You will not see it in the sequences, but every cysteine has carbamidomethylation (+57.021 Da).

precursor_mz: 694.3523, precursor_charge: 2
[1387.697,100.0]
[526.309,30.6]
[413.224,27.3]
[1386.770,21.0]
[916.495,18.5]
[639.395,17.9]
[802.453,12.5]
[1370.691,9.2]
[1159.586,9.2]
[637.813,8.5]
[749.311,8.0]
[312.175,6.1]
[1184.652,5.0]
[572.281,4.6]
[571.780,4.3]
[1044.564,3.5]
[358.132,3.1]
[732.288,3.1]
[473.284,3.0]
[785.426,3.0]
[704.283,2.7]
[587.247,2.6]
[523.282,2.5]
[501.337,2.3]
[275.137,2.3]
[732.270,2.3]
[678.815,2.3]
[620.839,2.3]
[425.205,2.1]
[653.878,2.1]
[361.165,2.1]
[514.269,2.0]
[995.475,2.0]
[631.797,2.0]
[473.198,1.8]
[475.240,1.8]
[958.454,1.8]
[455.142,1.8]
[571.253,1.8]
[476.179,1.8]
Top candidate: IDDQNYIITHR
Assignment confidence: 0.99
Also possible: none
Theoretical neutral mass: 1386.6892 Da; Intensity explained: 77%; Bonds covered: 9 of 10; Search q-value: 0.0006; Taxon: Flavobacterium johnsoniae; Observed mass: 1386.690 Da; Residues the ladder does not order: H10-R11
Peaks accounted for:
[1387.697,100.0] = precursor+
[526.309,30.6] = y4+
[413.224,27.3] = y3+
[1386.770,21.0] = unknown
[916.495,18.5] = y7+
[639.395,17.9] = y5+
[802.453,12.5] = y6+
[1370.691,9.2] = unknown
[1159.586,9.2] = y9+
[637.813,8.5] = y10++
[749.311,8.0] = b6+
[312.175,6.1] = y2+
[1184.652,5.0] = unknown
[572.281,4.6] = y9-NH3++ 13C
[571.780,4.3] = y9-NH3++
[1044.564,3.5] = y8+
[358.132,3.1] = unknown
[732.288,3.1] = b6-NH3+
[473.284,3.0] = unknown
[785.426,3.0] = y6-NH3+
[704.283,2.7] = unknown
[587.247,2.6] = unknown
[523.282,2.5] = unknown
[501.337,2.3] = unknown
[275.137,2.3] = unknown
[732.270,2.3] = unknown
[678.815,2.3] = unknown
[620.839,2.3] = unknown
[425.205,2.1] = unknown
[653.878,2.1] = unknown
[361.165,2.1] = unknown
[514.269,2.0] = y8-NH3++
[995.475,2.0] = unknown
[631.797,2.0] = unknown
[473.198,1.8] = unknown
[475.240,1.8] = unknown
[958.454,1.8] = b8-NH3+
[455.142,1.8] = unknown
[571.253,1.8] = unknown
[476.179,1.8] = unknown

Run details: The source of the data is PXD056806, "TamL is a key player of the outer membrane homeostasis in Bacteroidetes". organism=Flavobacterium johnsoniae. Sample details: medium: CYE medium. The digestion used trypsin. Data acquired on timsTOF Pro.